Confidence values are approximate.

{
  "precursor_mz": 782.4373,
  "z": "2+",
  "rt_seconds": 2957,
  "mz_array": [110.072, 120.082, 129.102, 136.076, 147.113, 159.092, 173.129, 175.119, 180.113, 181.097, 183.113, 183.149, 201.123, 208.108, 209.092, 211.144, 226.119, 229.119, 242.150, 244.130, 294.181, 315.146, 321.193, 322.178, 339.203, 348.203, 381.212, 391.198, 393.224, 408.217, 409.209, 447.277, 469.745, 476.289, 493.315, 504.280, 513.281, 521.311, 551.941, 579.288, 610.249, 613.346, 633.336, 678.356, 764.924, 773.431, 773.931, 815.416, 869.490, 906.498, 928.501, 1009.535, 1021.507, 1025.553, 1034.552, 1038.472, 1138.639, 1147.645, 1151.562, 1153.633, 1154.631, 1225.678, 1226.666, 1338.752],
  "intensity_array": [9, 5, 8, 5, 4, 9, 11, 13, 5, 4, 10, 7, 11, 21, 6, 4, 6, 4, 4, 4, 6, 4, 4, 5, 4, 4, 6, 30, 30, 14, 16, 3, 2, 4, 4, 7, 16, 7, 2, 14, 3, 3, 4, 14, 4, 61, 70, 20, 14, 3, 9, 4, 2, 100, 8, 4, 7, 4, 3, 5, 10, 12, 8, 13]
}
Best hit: QPLSLPLHVADAFR [99%]
Molecular formula: C72H114N20O19; Calculated monoisotopic mass: 1562.8569 Da; Explained intensity: 77%; Backbone bonds with an ion: 10 of 13; Precursor neutral mass: 1562.860 Da; Residues whose order the peaks leave open: Q1-P2, A10-D11, A12-F13
What each peak is: 110.07 Imm-H; 120.08 Imm-F; 173.13 int(LS-28); 175.12 y1; 183.11 int(LS-18); 183.15 int(PL-28); 201.12 int(LS); 208.11 b2-18; 209.09 b2-17; 211.14 int(PL); 226.12 b2; 321.19 b3-18; 322.18 b3-17; 339.20 b3; 348.20 int(PLH); 393.22 y3; 409.21 b4-17; 504.28 y9-18^2; 513.28 y9^2; 521.31 b5-18; 579.29 y5; 633.34 int(PLHVAD); 678.36 y6; 773.43 precursor-18^2; 773.93 precursor-18^2 isotope; 815.42 y7; 869.49 b8-17; 928.50 y8; 1025.55 y9; 1138.64 y10; 1153.63 b11-18; 1154.63 b11-17; 1225.68 y11; 1338.75 y12

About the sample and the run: Proteolysis was carried out with trypsin. The fragmentation method was HCD, and the measurements were made on Q Exactive HF.